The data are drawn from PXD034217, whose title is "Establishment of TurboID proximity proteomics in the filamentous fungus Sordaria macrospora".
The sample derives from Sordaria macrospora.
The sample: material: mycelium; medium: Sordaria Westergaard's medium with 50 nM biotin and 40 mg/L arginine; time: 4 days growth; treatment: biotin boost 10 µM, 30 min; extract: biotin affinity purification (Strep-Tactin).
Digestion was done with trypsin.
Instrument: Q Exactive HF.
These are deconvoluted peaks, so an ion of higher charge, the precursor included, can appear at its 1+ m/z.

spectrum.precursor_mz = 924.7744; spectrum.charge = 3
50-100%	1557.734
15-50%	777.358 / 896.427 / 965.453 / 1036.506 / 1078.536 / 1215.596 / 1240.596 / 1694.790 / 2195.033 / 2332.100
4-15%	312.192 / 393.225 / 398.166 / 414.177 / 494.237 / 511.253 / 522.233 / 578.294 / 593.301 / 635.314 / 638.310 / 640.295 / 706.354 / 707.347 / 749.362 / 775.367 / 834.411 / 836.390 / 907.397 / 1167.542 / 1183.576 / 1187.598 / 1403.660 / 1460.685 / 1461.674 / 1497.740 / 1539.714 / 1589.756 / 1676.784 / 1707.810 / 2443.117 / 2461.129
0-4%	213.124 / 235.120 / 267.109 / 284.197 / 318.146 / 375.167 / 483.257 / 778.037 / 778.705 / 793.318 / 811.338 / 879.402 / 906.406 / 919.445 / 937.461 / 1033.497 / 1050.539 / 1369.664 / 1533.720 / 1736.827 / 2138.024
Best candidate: (+27.99)-IAVEHGAQMIHPGYGFLSENAEFAR
Certainty: 90%
Chemical formula: C124H182N34O37S
Precursor mass error: -4.0 ppm
Backbone bonds with an ion: 19 of 24
Protein: Pyruvate carboxylase (SMACR_05967, A0A8S8ZUM7)
Protein positions: 92-116
Protein's organism: Sordaria macrospora
Observed mass: 2771.301 Da
Order taken from the database: I1-A2, L17-S18, A21-E22, F23-R25
Matched peaks:
213.124,b2
235.120,internal HP
267.109,internal EH
284.197,a3
312.192,b3
318.146,internal PGY
375.167,internal PGYG
393.225,y3
522.233,internal PGYGF
578.294,b5
593.301,y5
635.314,b6
706.354,b7
707.347,y6
834.411,b8
836.390,y7
937.461,a9
965.453,b9
1033.497,b19++
1036.506,y9
1050.539,a10
1078.536,b10
1183.576,y10
1187.598,a11
1215.596,b11
1240.596,y11
1369.664,b13
1403.660,y12
1460.685,y13
1539.714,y14-H2O
1557.734,y14
1589.756,b15
1676.784,y15-H2O
1694.790,y15
1736.827,b16
2138.024,y19
2195.033,y20
2332.100,y21
2443.117,y22-H2O
2461.129,y22